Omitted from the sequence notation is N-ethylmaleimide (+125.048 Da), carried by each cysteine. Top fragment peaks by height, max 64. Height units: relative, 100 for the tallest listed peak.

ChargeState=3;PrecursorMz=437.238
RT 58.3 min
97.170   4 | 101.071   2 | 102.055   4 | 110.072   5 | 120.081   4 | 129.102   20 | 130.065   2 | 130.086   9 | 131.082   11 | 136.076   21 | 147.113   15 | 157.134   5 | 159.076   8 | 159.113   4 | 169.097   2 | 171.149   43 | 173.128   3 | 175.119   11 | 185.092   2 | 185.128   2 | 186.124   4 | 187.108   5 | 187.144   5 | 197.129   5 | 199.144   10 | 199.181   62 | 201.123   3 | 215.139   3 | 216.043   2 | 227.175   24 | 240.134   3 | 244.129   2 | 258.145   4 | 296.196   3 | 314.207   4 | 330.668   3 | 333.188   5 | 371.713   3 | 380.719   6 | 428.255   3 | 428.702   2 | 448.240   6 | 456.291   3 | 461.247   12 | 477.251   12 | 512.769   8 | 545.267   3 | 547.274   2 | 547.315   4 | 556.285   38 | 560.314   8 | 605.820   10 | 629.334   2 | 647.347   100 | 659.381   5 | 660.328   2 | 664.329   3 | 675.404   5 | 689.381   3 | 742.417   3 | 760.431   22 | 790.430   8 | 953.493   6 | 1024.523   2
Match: VVSAYDKVTAEK
Confidence in the match: 99%
Calculated mass: 1308.6925 Da; Share of listed intensity explained: 37%; Bond coverage: 9 of 11; Protein match: Acyl carrier protein (A0A1B2AKC6); Location: 73-84; Taxon: Drosophila melanogaster
Explained peaks: 147.113 [y1]; 448.240 [y4]; 547.315 [y5]; 675.404 [y6]; 790.430 [y7]; 953.493 [y8]; 477.251 [y8^2]; 1024.523 [y9]; 512.769 [y9^2]; 556.285 [y10^2]; 605.820 [y11^2]; 199.144 [b2]; 129.102 [y1-18]; 130.086 [y1-17]; 258.145 [y2-18]; 171.149 [a2]; 102.055 [imm(E)]; 136.076 [imm(Y)]
Probable co-eluting peptide: ILSVQSAR (2+, m/z 437.26): 175.119 [y1]; 227.175 [b2]; 314.207 [b3]; 333.188 [y3]; 461.247 [y4]; 560.314 [y5]; 647.347 [y6]; 760.431 [y7]

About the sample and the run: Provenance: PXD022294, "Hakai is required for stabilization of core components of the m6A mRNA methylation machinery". The sample analysed here came from Drosophila melanogaster. Experimental condition: strain: S2R+; material: cells; genotype: control knockdown (lacZ dsRNA). Proteins were proteolysed with trypsin. Fragmentation: HCD; instrument: Q Exactive Plus.